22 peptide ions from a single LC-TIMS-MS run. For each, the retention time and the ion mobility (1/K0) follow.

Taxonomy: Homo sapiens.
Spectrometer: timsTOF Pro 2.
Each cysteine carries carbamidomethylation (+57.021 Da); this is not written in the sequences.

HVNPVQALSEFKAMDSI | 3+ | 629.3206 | 43.0 min | 0.922
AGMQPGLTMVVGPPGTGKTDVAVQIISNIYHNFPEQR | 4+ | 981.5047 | 50.7 min | 1.128
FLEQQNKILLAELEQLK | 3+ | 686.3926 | 44.9 min | 0.964
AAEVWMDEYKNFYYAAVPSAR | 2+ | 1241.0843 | 43.2 min | 1.360
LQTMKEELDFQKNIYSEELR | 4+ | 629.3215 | 31.9 min | 0.896
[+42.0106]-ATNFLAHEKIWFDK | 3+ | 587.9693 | 41.1 min | 0.817
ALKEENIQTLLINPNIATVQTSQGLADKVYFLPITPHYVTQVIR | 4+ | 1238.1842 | 50.6 min | 1.286
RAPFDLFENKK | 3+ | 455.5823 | 21.5 min | 0.764
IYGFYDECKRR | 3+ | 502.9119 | 13.0 min | 0.769
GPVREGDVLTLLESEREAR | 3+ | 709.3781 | 32.3 min | 0.978
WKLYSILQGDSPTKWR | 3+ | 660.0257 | 36.3 min | 0.937
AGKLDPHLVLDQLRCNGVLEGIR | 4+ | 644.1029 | 41.0 min | 0.894
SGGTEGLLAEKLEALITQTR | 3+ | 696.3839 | 47.6 min | 0.938
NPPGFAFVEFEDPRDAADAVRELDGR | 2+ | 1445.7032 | 45.5 min | 1.428
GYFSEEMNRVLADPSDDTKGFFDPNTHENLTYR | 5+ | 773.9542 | 41.5 min | 1.010
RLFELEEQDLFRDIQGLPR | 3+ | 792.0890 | 45.5 min | 0.995
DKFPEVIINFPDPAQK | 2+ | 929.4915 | 42.4 min | 1.128
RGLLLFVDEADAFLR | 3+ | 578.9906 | 49.5 min | 0.863
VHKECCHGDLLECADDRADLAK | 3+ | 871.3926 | 13.9 min | 1.015
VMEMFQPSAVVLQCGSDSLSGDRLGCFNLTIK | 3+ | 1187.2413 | 49.3 min | 1.163
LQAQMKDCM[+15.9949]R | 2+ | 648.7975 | 7.5 min | 0.958
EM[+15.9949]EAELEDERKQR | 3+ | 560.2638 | 7.5 min | 0.810